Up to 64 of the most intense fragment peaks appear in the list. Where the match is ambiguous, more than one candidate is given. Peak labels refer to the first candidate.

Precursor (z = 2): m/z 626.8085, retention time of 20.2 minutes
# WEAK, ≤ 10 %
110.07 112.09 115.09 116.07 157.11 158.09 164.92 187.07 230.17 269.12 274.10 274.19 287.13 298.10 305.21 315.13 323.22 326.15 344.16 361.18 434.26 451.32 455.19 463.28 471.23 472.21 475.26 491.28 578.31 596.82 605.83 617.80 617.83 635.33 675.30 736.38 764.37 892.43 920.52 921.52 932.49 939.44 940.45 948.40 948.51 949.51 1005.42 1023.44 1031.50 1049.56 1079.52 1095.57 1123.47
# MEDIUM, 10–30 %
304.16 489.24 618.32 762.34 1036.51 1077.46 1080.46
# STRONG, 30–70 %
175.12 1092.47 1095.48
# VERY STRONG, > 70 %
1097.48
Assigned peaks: immonium R-NH3 = 112.09, y1-H2O+ = 157.11, y1-NH3+ = 158.09, y1+ = 175.12, internal-ESG = 274.10, y2-NH3+ = 287.13, y2+ = 304.16, intact tag = 305.21, internal-GEQ = 315.13, y3-NH3+ = 344.16, y3+ = 361.18, a2+ = 463.28, y4-H2O+ = 471.23, y4-NH3+ = 472.21, y4+ = 489.24, b2+ = 491.28, b3+ = 578.31, precursor-H2O++ = 617.80, b4+ = 635.33, y6+ = 675.30, a5+ = 736.38, y7+ = 762.34, b5+ = 764.37, b6+ = 892.43
Ranked matches: {"[TMTpro]-GESGEQGER": "secure, 99%"}
Molecular formula: C43[13C]7H82N14[15N]2O21
Error: +0.7 ppm
Share of listed intensity explained: 29%
Bond coverage: 7 of 8
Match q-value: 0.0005
Organism: Mus musculus
Precursor neutral mass: 1251.602 Da
Residues whose order the peaks leave open: G1-E2

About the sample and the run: Sample species: Mus musculus. The sample: material: chondrocytes; extract: total protein (unenriched); fraction: 02. Proteins were subjected to digestion with trypsin. Instrument of acquisition: Orbitrap Fusion Lumos.